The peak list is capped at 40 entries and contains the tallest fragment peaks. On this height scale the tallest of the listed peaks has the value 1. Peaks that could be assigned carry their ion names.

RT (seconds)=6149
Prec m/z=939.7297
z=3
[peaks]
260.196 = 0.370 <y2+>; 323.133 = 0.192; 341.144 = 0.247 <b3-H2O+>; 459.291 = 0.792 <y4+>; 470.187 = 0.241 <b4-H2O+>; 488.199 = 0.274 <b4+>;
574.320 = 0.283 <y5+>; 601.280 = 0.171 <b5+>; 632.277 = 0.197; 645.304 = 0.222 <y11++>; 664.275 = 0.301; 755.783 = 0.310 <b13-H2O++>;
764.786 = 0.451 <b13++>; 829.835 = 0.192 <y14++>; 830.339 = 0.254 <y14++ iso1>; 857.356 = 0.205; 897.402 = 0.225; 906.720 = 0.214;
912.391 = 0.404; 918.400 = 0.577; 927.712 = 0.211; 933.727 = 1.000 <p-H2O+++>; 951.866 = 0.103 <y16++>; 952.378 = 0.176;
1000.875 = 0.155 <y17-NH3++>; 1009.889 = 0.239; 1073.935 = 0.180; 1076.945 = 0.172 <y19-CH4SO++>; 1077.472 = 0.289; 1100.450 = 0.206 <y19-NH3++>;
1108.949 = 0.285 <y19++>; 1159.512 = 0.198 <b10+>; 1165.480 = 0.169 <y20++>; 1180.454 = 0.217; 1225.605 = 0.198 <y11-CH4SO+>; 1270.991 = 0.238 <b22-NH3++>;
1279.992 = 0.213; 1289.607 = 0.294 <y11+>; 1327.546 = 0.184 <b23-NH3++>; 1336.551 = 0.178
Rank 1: ETQELAKDEDMAEPDNM[Oxidation]EIDAQIK with a calcium ion in place of two protons (+37.947 Da); the site is not settled
Confidence: toss-up
Other possibilities: -
Precursor neutral mass: 2816.167 Da

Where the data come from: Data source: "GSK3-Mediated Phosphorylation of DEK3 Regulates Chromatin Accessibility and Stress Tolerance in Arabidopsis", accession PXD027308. Organism of origin: Arabidopsis thaliana. The sample: material: seedling nuclei; time: 10 days old; treatment: GFP immunoprecipitation; extract: anti-GFP pull-down of cross-linked nuclear extract. The peptides come from proteins digested with trypsin. Peptides were fragmented with HCD and the spectra were recorded on Q Exactive.